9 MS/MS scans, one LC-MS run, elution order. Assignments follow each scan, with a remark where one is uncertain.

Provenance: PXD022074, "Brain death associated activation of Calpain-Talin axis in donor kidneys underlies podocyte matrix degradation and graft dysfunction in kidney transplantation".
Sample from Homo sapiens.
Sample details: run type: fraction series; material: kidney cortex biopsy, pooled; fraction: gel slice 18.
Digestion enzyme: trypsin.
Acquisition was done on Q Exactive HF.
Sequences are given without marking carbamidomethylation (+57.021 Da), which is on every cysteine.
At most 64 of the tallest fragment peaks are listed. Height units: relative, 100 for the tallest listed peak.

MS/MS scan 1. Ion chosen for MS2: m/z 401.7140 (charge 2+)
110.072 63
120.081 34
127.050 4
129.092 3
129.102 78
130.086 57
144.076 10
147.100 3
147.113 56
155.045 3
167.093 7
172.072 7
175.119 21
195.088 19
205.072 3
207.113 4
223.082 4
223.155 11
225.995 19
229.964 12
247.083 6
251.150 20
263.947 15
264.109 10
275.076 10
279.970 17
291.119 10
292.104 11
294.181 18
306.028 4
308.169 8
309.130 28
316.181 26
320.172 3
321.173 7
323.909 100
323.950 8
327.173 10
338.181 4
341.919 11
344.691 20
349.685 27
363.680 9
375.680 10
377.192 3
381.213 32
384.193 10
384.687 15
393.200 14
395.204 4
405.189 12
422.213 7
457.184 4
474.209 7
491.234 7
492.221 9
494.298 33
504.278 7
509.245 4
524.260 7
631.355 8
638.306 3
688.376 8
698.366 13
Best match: NGHLSFK
Probability: 0.99
Interpreted peaks:
* 110.072 = imm H
* 120.081 = imm F
* 129.102 = y1-H2O+
* 130.086 = y1-NH3+
* 144.076 = a2+
* 147.113 = y1+
* 155.045 = b2-NH3+
* 167.093 = int(GH-CO)
* 172.072 = b2+
* 195.088 = int(GH)
* 223.155 = int(HL-CO)
* 251.150 = int(HL)
* 291.119 = b3-H2O+
* 292.104 = b3-NH3+
* 294.181 = y2+
* 308.169 = int(GHL)
* 309.130 = b3+
* 316.181 = y5++
* 320.172 = int(HLS-H2O)
* 338.181 = int(HLS)
* 344.691 = y6++
* 381.213 = y3+
* 393.200 = precursor-NH3++
* 395.204 = int(GHLS)
* 405.189 = b4-NH3+
* 422.213 = b4+
* 491.234 = b5-H2O+
* 492.221 = b5-NH3+
* 494.298 = y4+
* 509.245 = b5+
* 631.355 = y5+
* 638.306 = b6-H2O+
* 688.376 = y6+

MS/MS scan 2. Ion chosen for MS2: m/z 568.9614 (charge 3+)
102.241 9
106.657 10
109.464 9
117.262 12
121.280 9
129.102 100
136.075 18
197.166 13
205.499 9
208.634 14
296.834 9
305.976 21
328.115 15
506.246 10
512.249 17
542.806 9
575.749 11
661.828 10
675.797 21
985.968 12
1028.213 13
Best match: KLLPDDPYEKACQK
Probability: 0.60
Lower-ranked matches: none of these [0.40]
Interpreted peaks:
* 129.102 = y1-H2O+
* 136.075 = imm Y
* 506.246 = y4+
* 512.249 = y8++
* 675.797 = y11++

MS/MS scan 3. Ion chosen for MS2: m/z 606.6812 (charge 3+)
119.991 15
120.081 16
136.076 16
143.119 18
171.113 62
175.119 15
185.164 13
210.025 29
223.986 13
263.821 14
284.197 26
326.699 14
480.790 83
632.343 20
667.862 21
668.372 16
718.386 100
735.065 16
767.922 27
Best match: VALVTASTDGIGFAIARR
Probability: 0.90
Interpreted peaks:
* 120.081 = imm F
* 143.119 = a2+
* 171.113 = b2+
* 175.119 = y1+
* 284.197 = b3+
* 480.790 = y9++
* 632.343 = y12++
* 667.862 = y13++
* 718.386 = y14++
* 767.922 = y15++

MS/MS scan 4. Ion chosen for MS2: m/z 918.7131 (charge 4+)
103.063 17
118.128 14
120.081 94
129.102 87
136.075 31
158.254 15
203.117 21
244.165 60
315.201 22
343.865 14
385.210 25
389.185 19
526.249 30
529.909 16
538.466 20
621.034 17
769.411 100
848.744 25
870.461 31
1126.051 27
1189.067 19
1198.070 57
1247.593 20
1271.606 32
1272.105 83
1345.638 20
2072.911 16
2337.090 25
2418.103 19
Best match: TGVKVDKATFMVGSYGPRPEEYEFLTPVEEAPK
Probability: 0.90
Interpreted peaks:
* 120.081 = imm F
* 129.102 = y1-H2O+
* 136.075 = imm Y
* 244.165 = y2+
* 315.201 = y3+
* 385.210 = y7++
* 526.249 = int(PVEEA)
* 769.411 = y7+
* 870.461 = y8+
* 1126.051 = y19++
* 1189.067 = y21-H2O++
* 1198.070 = y21++
* 1247.593 = y22++
* 1271.606 = b23++
* 1272.105 = b23++ iso1

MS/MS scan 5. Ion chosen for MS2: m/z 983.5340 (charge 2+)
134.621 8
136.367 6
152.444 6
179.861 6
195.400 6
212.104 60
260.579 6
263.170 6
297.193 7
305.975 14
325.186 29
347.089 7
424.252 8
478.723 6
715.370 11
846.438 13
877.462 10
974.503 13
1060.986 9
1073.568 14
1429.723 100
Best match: VLPNLPCVVQEGAIVMAR
Probability: 0.90
Interpreted peaks:
* 212.104 = int(PN)
* 325.186 = int(LPN)
* 424.252 = b4+
* 715.370 = y13++
* 846.438 = y8+
* 877.462 = y16++
* 974.503 = y9+
* 1073.568 = y10+
* 1429.723 = y13+

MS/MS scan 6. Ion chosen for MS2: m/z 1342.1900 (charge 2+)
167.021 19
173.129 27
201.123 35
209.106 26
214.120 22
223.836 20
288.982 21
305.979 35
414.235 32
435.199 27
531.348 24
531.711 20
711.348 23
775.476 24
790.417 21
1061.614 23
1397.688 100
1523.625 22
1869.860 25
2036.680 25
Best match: TVVNISSLCALQPFKGWALYCAGK
Probability: 0.60
Lower-ranked matches: none of these [0.40]
Interpreted peaks:
* 173.129 = a2+
* 201.123 = b2+
* 214.120 = int(VN)
* 414.235 = b4+
* 435.199 = y4+
* 711.348 = y6+
* 1397.688 = y12+

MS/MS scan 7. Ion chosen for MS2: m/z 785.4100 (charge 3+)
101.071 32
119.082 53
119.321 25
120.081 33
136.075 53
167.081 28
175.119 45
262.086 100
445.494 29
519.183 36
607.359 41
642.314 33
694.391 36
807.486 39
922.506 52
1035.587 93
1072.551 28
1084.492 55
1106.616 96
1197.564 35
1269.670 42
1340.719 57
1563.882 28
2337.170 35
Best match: TCQEVPSVLAYALDISPVVHR
Probability: 0.99
Interpreted peaks:
* 101.071 = imm Q
* 136.075 = imm Y
* 175.119 = y1+
* 262.086 = b2+
* 519.183 = b4+
* 607.359 = y5+
* 694.391 = y6+
* 807.486 = y7+
* 922.506 = y8+
* 1035.587 = y9+
* 1106.616 = y10+
* 1269.670 = y11+
* 1340.719 = y12+

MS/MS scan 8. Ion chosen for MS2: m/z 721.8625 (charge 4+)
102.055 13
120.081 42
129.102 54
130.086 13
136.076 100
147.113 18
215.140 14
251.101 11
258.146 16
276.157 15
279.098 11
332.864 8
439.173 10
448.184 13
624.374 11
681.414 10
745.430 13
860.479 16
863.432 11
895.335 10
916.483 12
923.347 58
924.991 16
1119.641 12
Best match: YDTDHSGFIETEELKNFLKDLLEK
Probability: 0.90
Interpreted peaks:
* 102.055 = imm E
* 120.081 = imm F
* 129.102 = y1-H2O+
* 130.086 = y1-NH3+
* 136.076 = imm Y
* 147.113 = y1+
* 251.101 = a2+
* 258.146 = y2-H2O+
* 276.157 = y2+
* 279.098 = b2+
* 624.374 = y10++
* 745.430 = y12++
* 860.479 = y14++
* 916.483 = y15-NH3++
* 923.347 = b8+
* 924.991 = y15++
* 1119.641 = y9+

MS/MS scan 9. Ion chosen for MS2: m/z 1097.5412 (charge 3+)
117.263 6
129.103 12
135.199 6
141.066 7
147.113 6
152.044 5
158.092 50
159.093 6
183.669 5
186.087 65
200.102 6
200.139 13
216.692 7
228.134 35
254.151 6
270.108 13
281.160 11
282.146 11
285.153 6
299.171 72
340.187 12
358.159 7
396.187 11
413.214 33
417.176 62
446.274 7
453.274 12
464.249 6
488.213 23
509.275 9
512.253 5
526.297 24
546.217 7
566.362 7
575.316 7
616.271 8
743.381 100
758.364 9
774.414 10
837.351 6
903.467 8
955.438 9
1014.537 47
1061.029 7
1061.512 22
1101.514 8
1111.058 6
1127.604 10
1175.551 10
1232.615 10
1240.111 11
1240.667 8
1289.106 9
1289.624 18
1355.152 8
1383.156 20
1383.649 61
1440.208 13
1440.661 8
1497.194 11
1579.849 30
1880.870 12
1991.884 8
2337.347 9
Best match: NALNIGMVEEVLQSSDETKSLEEAQEWLK
Probability: 0.90
Interpreted peaks:
* 129.103 = y1-H2O+
* 147.113 = y1+
* 158.092 = a2+
* 159.093 = imm W
* 186.087 = b2+
* 281.160 = b3-H2O+
* 282.146 = b3-NH3+
* 285.153 = int(NIG)
* 299.171 = b3+
* 358.159 = int(VEE)
* 396.187 = b4-NH3+
* 413.214 = b4+
* 446.274 = y3+
* 509.275 = b5-NH3+
* 526.297 = b5+
* 575.316 = y4+
* 774.414 = y6+
* 903.467 = y7+
* 1061.029 = y18++
* 1232.615 = y10+
* 1383.156 = y24++
* 1383.649 = y24++ iso1